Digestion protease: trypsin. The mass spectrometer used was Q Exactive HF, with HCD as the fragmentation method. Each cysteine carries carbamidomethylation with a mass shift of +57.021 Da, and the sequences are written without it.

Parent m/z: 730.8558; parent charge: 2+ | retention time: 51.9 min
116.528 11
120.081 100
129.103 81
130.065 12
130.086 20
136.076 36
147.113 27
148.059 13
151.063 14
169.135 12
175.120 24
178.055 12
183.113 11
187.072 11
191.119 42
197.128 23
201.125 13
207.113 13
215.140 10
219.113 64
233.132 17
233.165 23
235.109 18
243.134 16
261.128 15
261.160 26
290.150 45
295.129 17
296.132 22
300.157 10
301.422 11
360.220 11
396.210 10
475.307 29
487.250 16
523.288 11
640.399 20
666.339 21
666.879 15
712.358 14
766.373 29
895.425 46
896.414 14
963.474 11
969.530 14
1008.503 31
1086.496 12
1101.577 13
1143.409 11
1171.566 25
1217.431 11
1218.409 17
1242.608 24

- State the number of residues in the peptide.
  Length: 12 residues.

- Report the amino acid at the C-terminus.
  Lysine, written K.

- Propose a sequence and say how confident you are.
  FAAYLENEYNVK (confidence 99%)

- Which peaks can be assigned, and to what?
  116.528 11 unassigned
120.081 100 immonium F
129.103 81 y1-H2O
130.065 12 unassigned
130.086 20 y1-NH3
136.076 36 immonium Y
147.113 27 y1
148.059 13 unassigned
151.063 14 unassigned
169.135 12 unassigned
175.120 24 unassigned
178.055 12 unassigned
183.113 11 unassigned
187.072 11 unassigned
191.119 42 a2
197.128 23 unassigned
201.125 13 unassigned
207.113 13 AY-CO internal
215.140 10 LE-CO internal
219.113 64 b2
233.132 17 unassigned
233.165 23 unassigned
235.109 18 AY internal
243.134 16 LE internal
261.128 15 unassigned
261.160 26 unassigned
290.150 45 b3
295.129 17 unassigned
296.132 22 unassigned
300.157 10 unassigned
301.422 11 unassigned
360.220 11 unassigned
396.210 10 unassigned
475.307 29 unassigned
487.250 16 unassigned
523.288 11 y4
640.399 20 unassigned
666.339 21 unassigned
666.879 15 unassigned
712.358 14 unassigned
766.373 29 y6
895.425 46 y7
896.414 14 unassigned
963.474 11 unassigned
969.530 14 unassigned
1008.503 31 y8
1086.496 12 unassigned
1101.577 13 unassigned
1143.409 11 unassigned
1171.566 25 y9
1217.431 11 unassigned
1218.409 17 unassigned
1242.608 24 y10